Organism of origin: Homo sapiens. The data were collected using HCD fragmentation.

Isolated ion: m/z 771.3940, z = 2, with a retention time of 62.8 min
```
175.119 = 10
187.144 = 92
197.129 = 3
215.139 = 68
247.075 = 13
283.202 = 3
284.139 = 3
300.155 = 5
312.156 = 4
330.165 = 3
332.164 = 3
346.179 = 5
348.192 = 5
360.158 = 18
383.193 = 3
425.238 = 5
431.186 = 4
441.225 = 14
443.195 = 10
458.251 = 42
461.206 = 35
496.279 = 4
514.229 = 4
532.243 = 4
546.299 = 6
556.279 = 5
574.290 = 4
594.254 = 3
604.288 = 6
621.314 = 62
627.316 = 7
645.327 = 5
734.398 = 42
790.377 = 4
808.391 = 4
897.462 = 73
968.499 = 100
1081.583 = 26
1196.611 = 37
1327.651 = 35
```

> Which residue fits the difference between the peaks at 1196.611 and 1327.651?
The two peaks differ by 131.040; this matches methionine (M), residue mass 131.040.

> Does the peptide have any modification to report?
No reportable modification.

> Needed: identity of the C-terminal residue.
R, arginine.

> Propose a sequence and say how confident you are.
TLMDIAYIYPWR, secure

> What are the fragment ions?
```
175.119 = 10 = y1
187.144 = 92 = a2
197.129 = 3 = b2-H2O
215.139 = 68 = b2
247.075 = 13 = MD internal
283.202 = 3 = unassigned
284.139 = 3 = PW internal
300.155 = 5 = DIA internal
312.156 = 4 = unassigned
330.165 = 3 = unassigned
332.164 = 3 = unassigned
346.179 = 5 = b3
348.192 = 5 = IAY internal
360.158 = 18 = LMD internal
383.193 = 3 = unassigned
425.238 = 5 = unassigned
431.186 = 4 = unassigned
441.225 = 14 = y3-NH3
443.195 = 10 = b4-H2O
458.251 = 42 = y3
461.206 = 35 = b4
496.279 = 4 = unassigned
514.229 = 4 = unassigned
532.243 = 4 = unassigned
546.299 = 6 = a5
556.279 = 5 = b5-H2O
574.290 = 4 = b5
594.254 = 3 = unassigned
604.288 = 6 = y4-NH3
621.314 = 62 = y4
627.316 = 7 = b6-H2O
645.327 = 5 = b6
734.398 = 42 = y5
790.377 = 4 = b7-H2O
808.391 = 4 = b7
897.462 = 73 = y6
968.499 = 100 = y7
1081.583 = 26 = y8
1196.611 = 37 = y9
1327.651 = 35 = y10
```